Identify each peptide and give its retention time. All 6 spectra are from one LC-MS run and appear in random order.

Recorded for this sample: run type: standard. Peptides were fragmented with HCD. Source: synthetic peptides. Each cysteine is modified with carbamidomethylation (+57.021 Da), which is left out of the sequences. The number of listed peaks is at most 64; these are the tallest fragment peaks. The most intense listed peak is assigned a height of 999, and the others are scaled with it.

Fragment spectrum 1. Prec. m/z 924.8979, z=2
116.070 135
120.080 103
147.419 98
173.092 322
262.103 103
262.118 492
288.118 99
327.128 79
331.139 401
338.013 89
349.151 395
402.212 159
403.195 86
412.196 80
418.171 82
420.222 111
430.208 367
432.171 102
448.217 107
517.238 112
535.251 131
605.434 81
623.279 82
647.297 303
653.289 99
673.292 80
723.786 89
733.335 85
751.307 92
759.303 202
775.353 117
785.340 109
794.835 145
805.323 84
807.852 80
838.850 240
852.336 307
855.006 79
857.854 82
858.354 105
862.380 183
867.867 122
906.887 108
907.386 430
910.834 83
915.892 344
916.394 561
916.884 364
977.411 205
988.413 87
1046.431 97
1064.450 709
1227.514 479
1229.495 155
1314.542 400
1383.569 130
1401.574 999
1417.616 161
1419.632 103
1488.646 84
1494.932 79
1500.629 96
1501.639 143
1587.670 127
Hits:
  FNSVSSYSDSQKSSGDGP | near certain
What each peak is:
y1	116.070
F immonium	120.080
y2	173.092
b2	262.118
y3	288.118
y4-H2O	327.128
b3-H2O	331.139
b3	349.151
a4	420.222
b4-H2O	430.208
y5	432.171
b4	448.217
b5-H2O	517.238
b5	535.251
y7	647.297
y8	775.353
b7	785.340
b16²⁺	838.850
b17-H2O²⁺	858.354
y9	862.380
prec-H2O²⁺	915.892
prec-H2O²⁺ isotope	916.394
y10	977.411
y11-H2O	1046.431
y11	1064.450
y12	1227.514
y13	1314.542
y14-H2O	1383.569
y14	1401.574
b13	1417.616
y15	1500.629
y15 isotope	1501.639
y16	1587.670
tR = 24.8 min

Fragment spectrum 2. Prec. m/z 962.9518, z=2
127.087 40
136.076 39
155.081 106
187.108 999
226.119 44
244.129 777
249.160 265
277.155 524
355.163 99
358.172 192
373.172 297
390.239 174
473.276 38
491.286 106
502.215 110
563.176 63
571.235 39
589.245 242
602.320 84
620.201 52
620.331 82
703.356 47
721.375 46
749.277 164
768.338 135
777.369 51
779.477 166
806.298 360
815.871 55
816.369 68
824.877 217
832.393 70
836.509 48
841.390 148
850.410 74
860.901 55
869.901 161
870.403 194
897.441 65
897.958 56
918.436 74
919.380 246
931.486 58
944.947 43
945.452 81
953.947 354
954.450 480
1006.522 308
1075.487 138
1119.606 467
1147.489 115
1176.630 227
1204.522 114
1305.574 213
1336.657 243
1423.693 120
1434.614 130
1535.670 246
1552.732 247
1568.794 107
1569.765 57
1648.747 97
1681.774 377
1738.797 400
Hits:
  YIITETERLGCSEEGPA | near certain
What each peak is:
internal GP-CO	127.087
Y immonium	136.076
internal GP	155.081
y2	187.108
y3-H2O	226.119
y3	244.129
a2	249.160
b2	277.155
y4-H2O	355.163
y4	373.172
b3	390.239
b4-H2O	473.276
b4	491.286
y5	502.215
y6-H2O	571.235
y6	589.245
b5-H2O	602.320
b5	620.331
b6	721.375
y7	749.277
y14²⁺	768.338
y8	806.298
y15-H2O²⁺	815.871
y15-NH3²⁺	816.369
y15²⁺	824.877
b14²⁺	841.390
b15-H2O²⁺	860.901
b15²⁺	869.901
b15²⁺ isotope	870.403
b16²⁺	918.436
y9	919.380
prec-H2O²⁺	953.947
prec-H2O²⁺ isotope	954.450
b8	1006.522
y10	1075.487
b9	1119.606
b10	1176.630
y11	1204.522
y12	1305.574
b11	1336.657
b12	1423.693
y13	1434.614
y14	1535.670
b13	1552.732
y15	1648.747
b14	1681.774
b15	1738.797
tR = 35.7 min

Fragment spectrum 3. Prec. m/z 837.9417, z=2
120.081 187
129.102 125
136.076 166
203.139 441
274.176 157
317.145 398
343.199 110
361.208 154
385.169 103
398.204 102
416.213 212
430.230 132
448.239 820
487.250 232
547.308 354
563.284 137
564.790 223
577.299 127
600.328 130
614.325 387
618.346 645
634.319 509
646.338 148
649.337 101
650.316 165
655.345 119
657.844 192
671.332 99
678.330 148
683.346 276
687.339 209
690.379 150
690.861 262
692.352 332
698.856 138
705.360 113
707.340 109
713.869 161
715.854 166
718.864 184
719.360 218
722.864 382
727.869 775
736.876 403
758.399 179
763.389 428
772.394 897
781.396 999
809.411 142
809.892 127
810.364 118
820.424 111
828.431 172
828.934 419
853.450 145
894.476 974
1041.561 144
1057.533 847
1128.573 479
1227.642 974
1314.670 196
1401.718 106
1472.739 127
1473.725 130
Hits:
  GFKETAFLYAVSSAAL | near certain
What each peak is:
F immonium	120.081
Y immonium	136.076
y2	203.139
y3	274.176
internal SSAA	317.145
y4-H2O	343.199
y4	361.208
y5-H2O	430.230
y5	448.239
y6	547.308
b5	563.284
b10²⁺	564.790
y7-H2O	600.328
b11²⁺	614.325
y7	618.346
b6	634.319
b12²⁺	657.844
b13-H2O²⁺	692.352
b14-H2O²⁺	727.869
b14²⁺	736.876
b15²⁺	772.394
b7	781.396
prec-H2O²⁺	828.934
b8	894.476
y10	1041.561
b9	1057.533
b10	1128.573
b11	1227.642
b12	1314.670
b13	1401.718
b14	1472.739
tR = 54.5 min

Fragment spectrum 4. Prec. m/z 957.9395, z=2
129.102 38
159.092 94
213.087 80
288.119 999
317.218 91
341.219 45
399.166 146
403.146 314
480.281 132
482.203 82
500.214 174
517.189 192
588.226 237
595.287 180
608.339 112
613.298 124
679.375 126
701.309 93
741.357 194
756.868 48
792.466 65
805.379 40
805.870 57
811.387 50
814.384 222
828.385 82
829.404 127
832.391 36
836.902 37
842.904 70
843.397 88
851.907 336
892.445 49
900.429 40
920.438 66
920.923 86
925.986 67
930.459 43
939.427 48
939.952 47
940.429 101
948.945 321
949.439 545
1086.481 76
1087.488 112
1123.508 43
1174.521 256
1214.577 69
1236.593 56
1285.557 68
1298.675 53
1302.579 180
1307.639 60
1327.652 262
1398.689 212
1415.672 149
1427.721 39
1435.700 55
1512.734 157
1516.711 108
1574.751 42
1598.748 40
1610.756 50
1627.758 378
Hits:
  DPWTLQSEEKIANDPDG | near certain
What each peak is:
W immonium	159.092
b2	213.087
y3	288.119
b3	399.166
y4	403.146
b4-H2O	482.203
b4	500.214
y5	517.189
y6	588.226
b5-H2O	595.287
b5	613.298
y7	701.309
b6	741.357
b13²⁺	756.868
b14-H2O²⁺	805.379
b14-NH3²⁺	805.870
y8-H2O	811.387
b14²⁺	814.384
b7	828.385
y8	829.404
y15²⁺	851.907
y16²⁺	900.429
b8-H2O	939.427
y9-H2O	940.429
b9	1086.481
y10	1087.488
y11	1174.521
b10	1214.577
y12-NH3	1285.557
y12	1302.579
b11	1327.652
b12	1398.689
y13	1415.672
b13	1512.734
y14	1516.711
b14	1627.758
tR = 38.7 min

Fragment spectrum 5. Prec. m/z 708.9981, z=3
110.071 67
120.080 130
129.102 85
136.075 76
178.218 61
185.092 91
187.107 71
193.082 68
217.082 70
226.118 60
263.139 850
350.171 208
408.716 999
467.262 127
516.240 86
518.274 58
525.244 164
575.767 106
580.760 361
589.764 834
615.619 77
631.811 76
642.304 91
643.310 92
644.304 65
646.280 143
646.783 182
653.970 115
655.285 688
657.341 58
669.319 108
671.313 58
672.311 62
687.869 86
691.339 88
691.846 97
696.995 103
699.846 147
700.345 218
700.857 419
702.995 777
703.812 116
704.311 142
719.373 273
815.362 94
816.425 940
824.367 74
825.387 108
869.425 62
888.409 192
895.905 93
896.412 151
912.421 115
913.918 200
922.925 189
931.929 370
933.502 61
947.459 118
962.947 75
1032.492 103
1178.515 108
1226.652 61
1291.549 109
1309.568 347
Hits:
  EAFQHEVAHEMPPGSKSPF | near certain
What each peak is:
H immonium	110.071
F immonium	120.080
internal SP	185.092
y2	263.139
y3	350.171
y8²⁺	408.716
internal PPGSK	467.262
b9-H2O²⁺	516.240
b9²⁺	525.244
b10-H2O²⁺	580.760
b10²⁺	589.764
y17³⁺	642.304
b11-H2O²⁺	646.280
b11-H2O²⁺ isotope	646.783
b11²⁺	655.285
prec-H2O³⁺	702.995
b12²⁺	703.812
b12²⁺ isotope	704.311
y7	719.373
b15-H2O²⁺	815.362
y8	816.425
b15²⁺	824.367
y15²⁺	825.387
b16²⁺	888.409
b8	912.421
b17-H2O²⁺	922.925
b17²⁺	931.929
y9	947.459
y17²⁺	962.947
b10	1178.515
b11-H2O	1291.549
b11	1309.568
tR = 32.7 min

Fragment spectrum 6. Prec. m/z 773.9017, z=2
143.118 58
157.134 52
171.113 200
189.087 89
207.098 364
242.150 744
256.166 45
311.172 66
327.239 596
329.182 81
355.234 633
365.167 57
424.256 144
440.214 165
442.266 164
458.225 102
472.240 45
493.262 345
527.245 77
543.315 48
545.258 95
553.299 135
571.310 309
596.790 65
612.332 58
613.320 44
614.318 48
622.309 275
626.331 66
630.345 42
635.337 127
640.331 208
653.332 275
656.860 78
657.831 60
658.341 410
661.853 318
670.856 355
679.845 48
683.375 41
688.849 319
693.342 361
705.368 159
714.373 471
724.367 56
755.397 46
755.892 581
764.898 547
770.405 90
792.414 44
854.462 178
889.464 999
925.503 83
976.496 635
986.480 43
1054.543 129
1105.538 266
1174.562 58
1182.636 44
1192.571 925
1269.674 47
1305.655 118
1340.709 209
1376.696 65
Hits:
  VAAISESPVAEKSAST | near certain
What each peak is:
a2	143.118
b2	171.113
y2-H2O	189.087
y2	207.098
b3	242.150
internal AAI	256.166
internal AEK-H2O	311.172
a4	327.239
internal AEK	329.182
b4	355.234
y4	365.167
b5-H2O	424.256
b5	442.266
y5	493.262
a6	543.315
b6-H2O	553.299
b6	571.310
y12²⁺	596.790
internal PVAEKS	612.332
y6	622.309
b13-H2O²⁺	626.331
a7	630.345
b13²⁺	635.337
b7-H2O	640.331
y13²⁺	653.332
b7	658.341
b14-H2O²⁺	661.853
b14²⁺	670.856
y14-H2O²⁺	679.845
y14²⁺	688.849
y7	693.342
b15-H2O²⁺	705.368
b15²⁺	714.373
y15²⁺	724.367
b8	755.397
prec-H2O²⁺	764.898
y8	792.414
b9	854.462
y9	889.464
b10	925.503
y10	976.496
b11	1054.543
y11	1105.538
y12-H2O	1174.562
b12	1182.636
y12	1192.571
b13	1269.674
y13	1305.655
b14	1340.709
y14	1376.696
tR = 26.3 min